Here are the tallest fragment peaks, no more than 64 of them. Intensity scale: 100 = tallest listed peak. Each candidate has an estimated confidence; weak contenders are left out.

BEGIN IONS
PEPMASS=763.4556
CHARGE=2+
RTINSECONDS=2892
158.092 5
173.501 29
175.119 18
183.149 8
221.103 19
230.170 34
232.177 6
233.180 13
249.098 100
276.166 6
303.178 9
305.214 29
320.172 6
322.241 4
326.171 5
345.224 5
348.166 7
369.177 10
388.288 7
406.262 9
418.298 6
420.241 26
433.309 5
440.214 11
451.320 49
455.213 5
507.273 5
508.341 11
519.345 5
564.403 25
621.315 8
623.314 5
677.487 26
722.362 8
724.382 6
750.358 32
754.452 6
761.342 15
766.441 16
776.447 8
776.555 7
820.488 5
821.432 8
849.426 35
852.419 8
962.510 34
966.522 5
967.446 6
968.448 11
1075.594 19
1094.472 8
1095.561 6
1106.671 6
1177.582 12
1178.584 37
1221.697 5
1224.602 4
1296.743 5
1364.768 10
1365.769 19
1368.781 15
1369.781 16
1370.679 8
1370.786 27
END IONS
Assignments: [(305.214, "cleaved tag"), (420.241, "b1"), (433.309, "y1-18"), (451.320, "y1"), (507.273, "b2"), (564.403, "y2"), (621.315, "b3"), (677.487, "y3"), (722.362, "a4"), (750.358, "b4"), (754.452, "precursor-18^2"), (776.555, "y4"), (821.432, "a5"), (849.426, "b5"), (962.510, "b6"), (1075.594, "b7"), (1106.671, "y7")]
Best match: [+304.2071]-DSNEVLLK[+304.2071] (firm)
Modified residues: a TMTpro tag on the N-terminus and a TMTpro tag on K8
Elemental formula: C55[13C]14H118N12[15N]4O21
Theoretical neutral mass: 1524.9009 Da
Share of listed intensity explained: 36%
Cleavages seen: 7 of 7
Taxon: Rattus norvegicus
Order not shown by the fragments: none

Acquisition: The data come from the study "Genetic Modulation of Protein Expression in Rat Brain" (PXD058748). Sampled organism(s): Rattus norvegicus. Experimental condition: material: whole brain. The enzyme used for digestion was trypsin. The mass spectrometer used was Orbitrap Fusion, with HCD as the fragmentation method.